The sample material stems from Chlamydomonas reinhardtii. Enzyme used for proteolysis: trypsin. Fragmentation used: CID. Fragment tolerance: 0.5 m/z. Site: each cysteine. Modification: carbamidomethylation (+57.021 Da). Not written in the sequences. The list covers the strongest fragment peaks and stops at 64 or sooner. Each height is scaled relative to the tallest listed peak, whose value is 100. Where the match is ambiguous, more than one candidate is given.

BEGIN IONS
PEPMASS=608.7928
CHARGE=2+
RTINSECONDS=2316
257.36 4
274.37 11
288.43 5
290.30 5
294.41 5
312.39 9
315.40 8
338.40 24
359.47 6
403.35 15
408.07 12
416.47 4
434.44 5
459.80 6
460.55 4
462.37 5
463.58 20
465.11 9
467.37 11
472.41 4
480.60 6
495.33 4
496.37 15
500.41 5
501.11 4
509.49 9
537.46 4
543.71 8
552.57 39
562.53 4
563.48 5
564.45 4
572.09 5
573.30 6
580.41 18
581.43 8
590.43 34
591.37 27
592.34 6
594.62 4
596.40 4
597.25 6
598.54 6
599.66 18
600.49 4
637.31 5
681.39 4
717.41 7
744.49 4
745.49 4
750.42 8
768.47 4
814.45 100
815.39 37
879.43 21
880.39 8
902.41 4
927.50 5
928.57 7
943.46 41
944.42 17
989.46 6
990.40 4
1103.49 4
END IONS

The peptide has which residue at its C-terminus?
The residue is arginine (R).

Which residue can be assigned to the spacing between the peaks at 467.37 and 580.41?
The separation is 113.04, consistent with leucine or isoleucine (L/I) at residue mass 113.08.

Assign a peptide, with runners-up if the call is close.
ICEPHLEYR [firm]

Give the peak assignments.
338.40 y2 +YR | 467.37 y3 +E | 580.41 y4 +L | 717.41 y5 +H | 814.45 y6 +P | 408.07 y6 2+ | 943.46 y7 +E | 1103.49 y8 +C | 552.57 y8 2+ | 274.37 b2 +IC | 403.35 b3 +E | 500.41 b4 +P | 637.31 b5 +H | 750.42 b6 +L | 879.43 b7 +E | 562.53 y4-H2O | 463.58 y7-H2O 2+ | 599.66 prec-H2O 2+ | 581.43 y4 13C | 815.39 y6 13C | 880.39 b7 13C | 944.42 y7 13C

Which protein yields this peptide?
Vacuolar proton pump subunit B (CHLRE_02g076350v5, A8IA45), residues 24 to 32.